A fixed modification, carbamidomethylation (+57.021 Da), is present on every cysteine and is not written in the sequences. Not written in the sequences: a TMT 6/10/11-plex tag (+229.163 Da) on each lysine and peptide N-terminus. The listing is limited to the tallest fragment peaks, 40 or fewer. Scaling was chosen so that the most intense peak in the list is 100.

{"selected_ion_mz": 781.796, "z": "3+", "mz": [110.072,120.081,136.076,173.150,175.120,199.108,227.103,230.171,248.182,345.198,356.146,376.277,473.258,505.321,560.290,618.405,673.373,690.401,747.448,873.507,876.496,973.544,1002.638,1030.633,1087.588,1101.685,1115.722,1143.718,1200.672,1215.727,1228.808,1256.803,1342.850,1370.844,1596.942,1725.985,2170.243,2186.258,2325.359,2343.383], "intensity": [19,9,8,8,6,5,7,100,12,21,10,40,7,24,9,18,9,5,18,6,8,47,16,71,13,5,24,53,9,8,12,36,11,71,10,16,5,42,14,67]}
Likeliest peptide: DQSLKILNPEEIEK
P(correct): 99%
Mods: only the fixed ones | Formula: C96[13C]12H182N21[15N]3O32 | Theoretical neutral mass: 2342.3666 Da | Backbone bonds with an ion: 13 of 13 | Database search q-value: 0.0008 | Stretches of unproven order: none
What each peak is: {"internal-PE-CO": 199.11, "internal-PE": 227.10, "cleaved tag": 230.17, "b1": 345.20, "internal-PEE": 356.15, "y1": 376.28, "b2": 473.26, "y2": 505.32, "b3": 560.29, "y3": 618.41, "b4": 673.37, "y4": 747.45, "y5": 876.50, "y6": 973.54, "a5": 1002.64, "b5": 1030.63, "y7": 1087.59, "a6": 1115.72, "b6": 1143.72, "y8": 1200.67, "a7": 1228.81, "b7": 1256.80, "a8": 1342.85, "b8": 1370.84, "b10": 1596.94, "b11": 1725.99, "precursor": 2343.38}

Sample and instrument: Species: Homo sapiens. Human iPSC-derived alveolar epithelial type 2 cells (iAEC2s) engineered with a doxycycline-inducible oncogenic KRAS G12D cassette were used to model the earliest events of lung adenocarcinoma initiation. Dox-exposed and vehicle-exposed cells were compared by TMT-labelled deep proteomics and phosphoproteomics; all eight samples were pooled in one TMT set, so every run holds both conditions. Sample conditions: strain: iPSC line with NKX2-1 GFP and SFTPC tdTomato reporters; material: iPSC-derived alveolar epithelial type 2 cells; genotype: doxycycline-inducible KRAS G12D in AAVS1; extract: whole proteome; tmt mix: doxycycline vs vehicle. Digestion of the proteins employed trypsin. Note that the instrument was Q Exactive HF-X. Note that fragments of known charge are reported as if singly charged.